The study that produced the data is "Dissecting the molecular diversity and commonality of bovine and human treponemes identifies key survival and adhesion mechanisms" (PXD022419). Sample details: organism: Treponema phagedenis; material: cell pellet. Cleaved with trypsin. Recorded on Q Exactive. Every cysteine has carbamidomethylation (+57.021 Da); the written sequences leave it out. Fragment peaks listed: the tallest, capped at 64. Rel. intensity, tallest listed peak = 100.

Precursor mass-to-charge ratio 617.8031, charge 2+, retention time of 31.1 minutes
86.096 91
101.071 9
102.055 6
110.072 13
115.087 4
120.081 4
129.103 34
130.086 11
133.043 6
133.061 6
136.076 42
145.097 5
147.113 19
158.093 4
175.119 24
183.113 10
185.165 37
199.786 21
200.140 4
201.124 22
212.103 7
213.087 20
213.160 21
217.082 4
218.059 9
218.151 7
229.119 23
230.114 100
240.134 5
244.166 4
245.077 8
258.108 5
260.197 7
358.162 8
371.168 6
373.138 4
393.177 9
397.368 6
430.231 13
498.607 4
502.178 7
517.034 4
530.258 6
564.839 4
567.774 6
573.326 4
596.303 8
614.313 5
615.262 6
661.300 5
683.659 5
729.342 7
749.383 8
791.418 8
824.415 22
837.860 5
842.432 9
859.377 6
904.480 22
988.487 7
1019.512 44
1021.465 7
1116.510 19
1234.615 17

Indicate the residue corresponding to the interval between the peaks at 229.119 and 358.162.
The interval measures 129.043 and matches glutamate (E), residue mass 129.043.

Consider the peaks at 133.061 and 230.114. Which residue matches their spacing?
The peaks are 97.053 apart, matching proline (P) with residue mass 97.053.

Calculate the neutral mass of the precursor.
Take the m/z, subtract 1.00728, multiply what remains by 2, and you get 1233.592 Da.

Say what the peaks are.
133.06: y1; 230.11: y2; 393.18: y3; 749.38: y6; 229.12: b2; 358.16: b3; 615.26: b5; 842.43: b7; 212.10: y2-H2O; 213.09: y2-NH3; 824.42: b7-H2O; 201.12: a2; 217.08: int(DE-CO); 245.08: int(DE); 258.11: int(EQ); 373.14: int(DEQ); 502.18: int(DEQE); 86.10: imm. L/I; 101.07: imm. Q; 102.06: imm. E; 136.08: imm. Y

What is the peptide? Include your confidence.
LDEQEKVYPN
How sure: 99%
Close rivals: n/a